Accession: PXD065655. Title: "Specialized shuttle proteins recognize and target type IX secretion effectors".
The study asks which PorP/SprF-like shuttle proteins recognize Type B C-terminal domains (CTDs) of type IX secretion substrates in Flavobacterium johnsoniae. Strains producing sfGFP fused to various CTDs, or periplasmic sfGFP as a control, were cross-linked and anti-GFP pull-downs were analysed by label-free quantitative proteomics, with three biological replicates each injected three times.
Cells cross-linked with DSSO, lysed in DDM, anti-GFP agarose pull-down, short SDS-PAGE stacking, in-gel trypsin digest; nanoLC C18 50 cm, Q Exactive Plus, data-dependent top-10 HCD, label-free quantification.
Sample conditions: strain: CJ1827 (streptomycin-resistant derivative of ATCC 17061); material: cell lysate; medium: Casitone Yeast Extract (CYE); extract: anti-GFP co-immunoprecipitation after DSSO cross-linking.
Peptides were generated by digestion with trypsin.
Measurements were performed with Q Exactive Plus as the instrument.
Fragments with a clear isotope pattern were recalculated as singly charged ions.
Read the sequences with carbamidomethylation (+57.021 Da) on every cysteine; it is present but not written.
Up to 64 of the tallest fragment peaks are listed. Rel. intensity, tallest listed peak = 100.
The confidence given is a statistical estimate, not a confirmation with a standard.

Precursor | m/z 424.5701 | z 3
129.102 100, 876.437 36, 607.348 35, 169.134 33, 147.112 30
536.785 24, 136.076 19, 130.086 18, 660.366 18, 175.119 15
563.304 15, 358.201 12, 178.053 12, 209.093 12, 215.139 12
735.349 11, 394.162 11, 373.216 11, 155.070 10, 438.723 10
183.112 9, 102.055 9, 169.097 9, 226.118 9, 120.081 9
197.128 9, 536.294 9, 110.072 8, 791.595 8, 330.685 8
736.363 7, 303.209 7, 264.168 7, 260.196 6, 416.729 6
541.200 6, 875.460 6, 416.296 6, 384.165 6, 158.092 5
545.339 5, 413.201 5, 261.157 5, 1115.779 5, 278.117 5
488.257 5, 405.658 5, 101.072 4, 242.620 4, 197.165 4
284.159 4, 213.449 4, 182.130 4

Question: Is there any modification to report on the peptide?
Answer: Yes, as follows: deamidation on N7.

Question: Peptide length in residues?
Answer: Length: 11 residues.

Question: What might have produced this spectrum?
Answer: KAPVSEN[Deamidated]ELKR (0.99)

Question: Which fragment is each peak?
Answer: 175.119: y1 | 303.209: y2 | 416.296: y3 | 545.339: y4 | 660.366: y5 | 330.685: y5^2 | 876.437: y7 | 438.723: y7^2 | 488.257: y8^2 | 536.785: y9^2 | 158.092: y1-NH3 | 264.168: y4-H2O^2 | 182.130: b2-H2O | 183.112: b2-NH3 | 284.159: internal-PVS | 413.201: internal-PVSE | 102.055: imm(E)

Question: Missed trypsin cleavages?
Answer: It contains 2, located after K1 and K10.

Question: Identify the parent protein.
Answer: Subtilase family protein (SAMN05444388_101751, A0A1M5H8U8), residues 44 to 54 (not unique: other genes encoding it, 1).

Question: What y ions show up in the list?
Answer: y1, y2, y3, y4, y5, y7, y8 and y9.

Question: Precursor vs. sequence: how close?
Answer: Expected m/z 424.5700; deviation +0.3 ppm.